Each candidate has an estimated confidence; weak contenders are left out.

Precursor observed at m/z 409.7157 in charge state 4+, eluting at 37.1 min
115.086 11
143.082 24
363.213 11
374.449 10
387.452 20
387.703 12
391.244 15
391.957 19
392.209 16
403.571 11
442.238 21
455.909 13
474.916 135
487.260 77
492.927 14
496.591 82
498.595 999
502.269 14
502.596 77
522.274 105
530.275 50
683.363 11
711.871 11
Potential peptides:
#1 AAAGYDVEKNNSRIK, fairly confident, 90%
Precursor error: -2.4 ppm
Matched intensity: 77%
Bond coverage: 5 of 14
Order not fixed by the main ion series: Y5-D6, V7-K15
Interpreted peaks:
115.086 11 a2
143.082 24 b2
363.213 11 y9+++
374.449 10 ?
387.452 20 ?
387.703 12 ?
391.244 15 ?
391.957 19 y14++++
392.209 16 y14++++ M+1
403.571 11 ?
442.238 21 ?
455.909 13 y11+++
474.916 135 y12+++
487.260 77 ?
492.927 14 ?
496.591 82 ?
498.595 999 y13+++
502.269 14 ?
502.596 77 ?
522.274 105 y14+++
530.275 50 ?
683.363 11 y11++
711.871 11 y12++

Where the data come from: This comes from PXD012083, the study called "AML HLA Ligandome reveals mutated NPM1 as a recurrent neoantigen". The sample comes from Homo sapiens. Undigested sample; no protease applied. The method of fragmentation was CID.